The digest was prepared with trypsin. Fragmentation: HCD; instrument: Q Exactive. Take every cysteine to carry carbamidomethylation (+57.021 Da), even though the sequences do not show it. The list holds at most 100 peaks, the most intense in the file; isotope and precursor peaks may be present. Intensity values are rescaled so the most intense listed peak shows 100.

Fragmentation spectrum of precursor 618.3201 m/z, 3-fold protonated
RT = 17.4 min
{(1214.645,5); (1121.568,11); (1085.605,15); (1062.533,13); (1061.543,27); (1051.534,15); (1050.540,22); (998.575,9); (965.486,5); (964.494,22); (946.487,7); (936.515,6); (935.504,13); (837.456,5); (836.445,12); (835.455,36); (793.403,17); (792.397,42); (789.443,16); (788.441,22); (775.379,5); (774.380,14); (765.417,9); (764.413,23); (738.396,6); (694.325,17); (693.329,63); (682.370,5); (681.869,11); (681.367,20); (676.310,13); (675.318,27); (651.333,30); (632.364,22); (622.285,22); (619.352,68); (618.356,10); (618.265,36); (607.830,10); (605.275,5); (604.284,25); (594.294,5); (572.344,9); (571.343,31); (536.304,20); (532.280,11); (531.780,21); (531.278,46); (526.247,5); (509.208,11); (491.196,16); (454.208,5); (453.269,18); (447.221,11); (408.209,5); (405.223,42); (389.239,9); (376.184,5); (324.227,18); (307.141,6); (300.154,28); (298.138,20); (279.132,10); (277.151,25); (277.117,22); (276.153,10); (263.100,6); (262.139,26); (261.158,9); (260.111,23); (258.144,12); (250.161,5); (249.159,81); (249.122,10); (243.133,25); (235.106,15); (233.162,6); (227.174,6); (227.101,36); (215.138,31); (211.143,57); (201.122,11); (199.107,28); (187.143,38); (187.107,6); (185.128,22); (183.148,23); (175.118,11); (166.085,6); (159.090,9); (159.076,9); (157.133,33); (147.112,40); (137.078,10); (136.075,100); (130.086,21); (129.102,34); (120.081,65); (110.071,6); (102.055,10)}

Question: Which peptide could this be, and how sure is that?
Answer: ENQHLAVPEAIDFLEK
Probability: 99%

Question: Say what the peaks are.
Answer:
ion	m/z
a1	102.055
imm H	110.071
imm F	120.081
y1-H2O	129.102
y1-NH3	130.086
y1	147.112
y2-H2O	258.144
y2	276.153
internal PEA	298.138
internal AID	300.154
internal IDF	376.184
y3	389.239
internal AIDF	447.221
b4-H2O	491.196
b4	509.208
internal PEAID	526.247
y9^2	531.278
y9^2 13C	531.780
y9^2 13C2	532.280
y4	536.304
b5-H2O	604.284
y5	651.333
b6-H2O	675.318
b6	693.329
y6	764.413
y6 13C	765.417
b7-H2O	774.380
b7-H2O 13C	775.379
b7	792.397
b7 13C	793.403
y7	835.455
y8-H2O	946.487
y8	964.494
y9	1061.543

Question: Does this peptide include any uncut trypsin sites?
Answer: Zero.